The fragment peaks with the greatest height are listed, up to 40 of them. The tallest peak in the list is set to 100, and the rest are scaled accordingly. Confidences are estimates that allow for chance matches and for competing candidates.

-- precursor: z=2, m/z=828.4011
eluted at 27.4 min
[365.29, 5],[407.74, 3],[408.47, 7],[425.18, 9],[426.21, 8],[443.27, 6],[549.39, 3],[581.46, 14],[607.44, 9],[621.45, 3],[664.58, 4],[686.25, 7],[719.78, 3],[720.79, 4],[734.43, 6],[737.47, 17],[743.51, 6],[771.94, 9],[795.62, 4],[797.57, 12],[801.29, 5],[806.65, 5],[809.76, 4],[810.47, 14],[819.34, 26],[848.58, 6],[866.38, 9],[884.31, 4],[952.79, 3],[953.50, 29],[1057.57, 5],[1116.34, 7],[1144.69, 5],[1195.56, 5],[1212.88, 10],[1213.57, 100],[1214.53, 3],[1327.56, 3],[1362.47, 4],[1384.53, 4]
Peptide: IGTGNPYSEGVSEAFK
Confidence: almost certain
Other possibilities: none in contention
Mods: none
Formula: C73H110N18O26
Explained intensity: 73%
Backbone bonds with an ion: 10 of 15
Termini: one end was not made by the enzyme
Residues the ladder does not order: P6-Y7, G10-V11, S12-E13, A14-K16
Ion assignments: 365.29 y3+, 425.18 b5-H2O+, 443.27 b5+, 581.46 y5+, 607.44 y11++, 664.58 y12++, 686.25 b7-NH3+, 734.43 y14-H2O++, 737.47 y7+, 743.51 y14++, 771.94 y15++, 819.34 precursor-H2O++, 848.58 y8-H2O+, 866.38 y8+, 953.50 y9+, 1057.57 b11-H2O+, 1144.69 b12-H2O+, 1195.56 y11-H2O+, 1213.57 y11+, 1214.53 y11+ iso1, 1327.56 y12+, 1384.53 y13+

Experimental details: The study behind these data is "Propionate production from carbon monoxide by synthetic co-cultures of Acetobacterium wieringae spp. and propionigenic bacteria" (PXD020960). The study covers Acetobacterium wieringae and Anaerotignum neopropionicum DSM 3847. Sample conditions: strain: Acetobacterium wieringae strain JM + Anaerotignum neopropionicum DSM 3847; material: cell pellet; treatment: carbon monoxide with 20 mM acetate; medium: basal medium with 1 mM formate, 0.1 g/L yeast extract, 20 mM acetate, CO/N2/CO2 (50:30:20) headspace; time: day 4; extract: SDS lysate, in-gel trypsin digest; fraction: gel slice 2. The protease here was trypsin. MS/MS on LTQ Orbitrap, fragmentation by CID. Fragment m/z values are accurate only to about 0.5.